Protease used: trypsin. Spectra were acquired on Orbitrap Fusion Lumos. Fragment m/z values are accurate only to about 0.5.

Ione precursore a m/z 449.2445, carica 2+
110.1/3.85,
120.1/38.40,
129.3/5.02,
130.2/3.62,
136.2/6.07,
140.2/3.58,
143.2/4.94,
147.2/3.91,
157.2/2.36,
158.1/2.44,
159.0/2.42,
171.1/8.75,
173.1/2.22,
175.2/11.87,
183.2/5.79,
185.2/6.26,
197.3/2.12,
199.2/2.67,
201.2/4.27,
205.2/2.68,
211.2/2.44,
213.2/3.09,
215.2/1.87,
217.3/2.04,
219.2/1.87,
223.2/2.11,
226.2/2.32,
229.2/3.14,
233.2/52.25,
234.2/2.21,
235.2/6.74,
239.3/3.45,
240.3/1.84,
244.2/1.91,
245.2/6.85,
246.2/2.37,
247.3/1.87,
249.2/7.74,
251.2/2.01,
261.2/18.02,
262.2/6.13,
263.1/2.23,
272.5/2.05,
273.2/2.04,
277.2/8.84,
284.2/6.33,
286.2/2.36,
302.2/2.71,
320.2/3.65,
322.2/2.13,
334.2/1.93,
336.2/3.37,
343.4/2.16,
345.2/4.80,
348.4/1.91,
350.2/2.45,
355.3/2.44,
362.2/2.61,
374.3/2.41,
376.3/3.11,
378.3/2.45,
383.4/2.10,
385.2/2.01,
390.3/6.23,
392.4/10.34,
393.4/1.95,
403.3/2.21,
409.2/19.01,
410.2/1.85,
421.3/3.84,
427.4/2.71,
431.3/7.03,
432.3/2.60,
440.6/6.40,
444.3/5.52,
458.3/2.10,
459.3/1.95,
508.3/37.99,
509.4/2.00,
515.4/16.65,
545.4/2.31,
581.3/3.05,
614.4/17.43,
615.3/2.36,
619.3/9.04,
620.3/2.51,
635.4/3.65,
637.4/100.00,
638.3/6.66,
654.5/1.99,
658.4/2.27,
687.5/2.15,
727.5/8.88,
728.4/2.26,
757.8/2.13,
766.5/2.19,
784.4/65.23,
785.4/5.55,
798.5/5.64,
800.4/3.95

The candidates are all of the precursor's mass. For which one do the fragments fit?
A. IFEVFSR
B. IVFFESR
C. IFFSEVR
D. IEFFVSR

Answer: A, IFEVFSR. The number of matched b and y ions is 9 for A, 6 for B, 7 for C and 6 for D.

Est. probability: 0.99
Peak annotations:
ion	m/z
y1+ +R	175.2
y2+ +S	262.2
y3+ +F	409.2
y4+ +V	508.3
y5+ +E	637.4
y6+ +F	784.4
b2+ +IF	261.2
b3+ +E	390.3
y1-H2O+	157.2
y1-NH3+	158.1
y5-H2O+	619.3
a2+	233.2
immonium F	120.1
y3+ M+1	410.2
y4+ M+1	509.4
y5+ M+1	638.3
y6+ M+1	785.4